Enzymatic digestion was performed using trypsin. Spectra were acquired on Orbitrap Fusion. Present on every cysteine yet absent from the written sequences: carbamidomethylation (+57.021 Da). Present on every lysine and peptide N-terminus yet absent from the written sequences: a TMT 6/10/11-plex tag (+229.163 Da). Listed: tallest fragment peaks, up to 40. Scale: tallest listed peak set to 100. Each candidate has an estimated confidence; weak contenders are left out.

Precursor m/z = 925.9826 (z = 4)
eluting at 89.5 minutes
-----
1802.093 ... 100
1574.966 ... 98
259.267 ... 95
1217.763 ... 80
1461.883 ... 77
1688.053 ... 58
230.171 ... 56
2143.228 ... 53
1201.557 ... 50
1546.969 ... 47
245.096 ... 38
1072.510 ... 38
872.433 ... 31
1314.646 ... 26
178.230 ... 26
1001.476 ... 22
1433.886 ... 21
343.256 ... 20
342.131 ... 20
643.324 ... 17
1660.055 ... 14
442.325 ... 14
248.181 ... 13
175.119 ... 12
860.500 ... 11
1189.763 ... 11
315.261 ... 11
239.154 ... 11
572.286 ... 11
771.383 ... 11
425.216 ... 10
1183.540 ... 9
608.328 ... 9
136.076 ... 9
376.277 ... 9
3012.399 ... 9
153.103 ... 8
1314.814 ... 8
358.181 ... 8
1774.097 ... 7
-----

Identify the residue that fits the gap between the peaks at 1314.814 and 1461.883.
The step is 147.069; phenylalanine (F) has residue mass 147.068 and matches it.

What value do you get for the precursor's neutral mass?
3699.901 Da, calculated as (m/z − 1.00728) × 4.

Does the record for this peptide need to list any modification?
Yes. To report: oxidation on M17.

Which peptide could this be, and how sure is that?
* IVTSTEKPFLINPEDPM[Oxidation]IEAETQAFSYR, probability 99%

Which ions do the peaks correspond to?
1802.093 [b12]; 1574.966 [b10]; 1217.763 [b7]; 1461.883 [b9]; 1688.053 [b11]; 230.171 [intact tag]; 2143.228 [b15]; 1201.557 [y10]; 1546.969 [a10]; 245.096 [internal-PM[Oxidation]]; 1072.510 [y9]; 872.433 [y7]; 1314.646 [y11]; 1001.476 [y8]; 1433.886 [a9]; 343.256 [b1]; 342.131 [internal-PED]; 643.324 [y5]; 1660.055 [a11]; 442.325 [b2]; 175.119 [y1]; 860.500 [b6]; 1189.763 [a7]; 315.261 [a1]; 572.286 [y4]; 771.383 [y6]; 425.216 [y3]; 1183.540 [y10-H2O]; 136.076 [Y immonium]; 1314.814 [b8]; 358.181 [internal-PM[Oxidation]I]; 1774.097 [a12]

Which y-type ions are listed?
y1, y3, y4, y5, y6, y7, y8, y9, y10 and y11.

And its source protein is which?
Uncharacterized protein YwrJ (ywrJ, O05223), residues 58 to 85.

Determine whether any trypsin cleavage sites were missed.
No missed cleavages.

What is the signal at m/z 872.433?
You are looking at y7 at m/z 872.433, which corresponds to the last 7 residues (TQAFSYR), charge 1+.